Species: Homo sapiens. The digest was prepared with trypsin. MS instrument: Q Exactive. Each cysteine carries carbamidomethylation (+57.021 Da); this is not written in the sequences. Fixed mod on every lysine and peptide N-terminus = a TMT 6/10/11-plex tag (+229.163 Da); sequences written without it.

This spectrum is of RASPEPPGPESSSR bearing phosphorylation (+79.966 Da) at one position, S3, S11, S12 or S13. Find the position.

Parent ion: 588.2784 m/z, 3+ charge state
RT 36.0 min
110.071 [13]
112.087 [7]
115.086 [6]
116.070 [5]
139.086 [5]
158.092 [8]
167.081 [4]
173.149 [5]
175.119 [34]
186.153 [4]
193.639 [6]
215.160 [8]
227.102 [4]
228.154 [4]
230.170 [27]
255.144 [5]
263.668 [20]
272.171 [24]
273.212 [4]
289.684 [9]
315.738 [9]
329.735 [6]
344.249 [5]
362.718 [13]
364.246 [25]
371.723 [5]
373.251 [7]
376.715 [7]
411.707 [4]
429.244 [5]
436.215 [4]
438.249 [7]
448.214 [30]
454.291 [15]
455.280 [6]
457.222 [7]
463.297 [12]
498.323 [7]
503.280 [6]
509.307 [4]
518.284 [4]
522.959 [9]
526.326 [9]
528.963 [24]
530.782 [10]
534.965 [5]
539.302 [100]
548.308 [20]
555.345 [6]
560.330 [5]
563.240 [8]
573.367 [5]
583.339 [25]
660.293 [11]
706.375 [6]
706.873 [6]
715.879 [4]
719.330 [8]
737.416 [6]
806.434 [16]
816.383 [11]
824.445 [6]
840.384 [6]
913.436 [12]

The evidence from y(7) at 719.330, y(8) at 816.383 and y(9) at 913.436 fits S3 and not S11. Ion(s) y(7) at 719.330, y(8) at 816.383 and y(9) at 913.436: match for S3, no match for S12. The fragment evidence, y(7) at 719.330, y(8) at 816.383 and y(9) at 913.436, agrees with S3 but not with S13. The modification is placed on S3, which gives RAS[+79.9663]PEPPGPESSSR.

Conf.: firm, 99%
Peak annotations:
175.119: y(1)
436.215: y(4)
719.330: y(7)
816.383: y(8)
913.436: y(9)
457.222: y(9)²⁺
193.639: b(1)²⁺
158.092: y(1)-NH3
448.214: y(9)-H2O²⁺
526.326: b(3)-H3PO4
263.668: b(3)-H3PO4²⁺
376.715: b(5)-H3PO4²⁺
112.087: imm. R-NH3
230.170: cleaved tag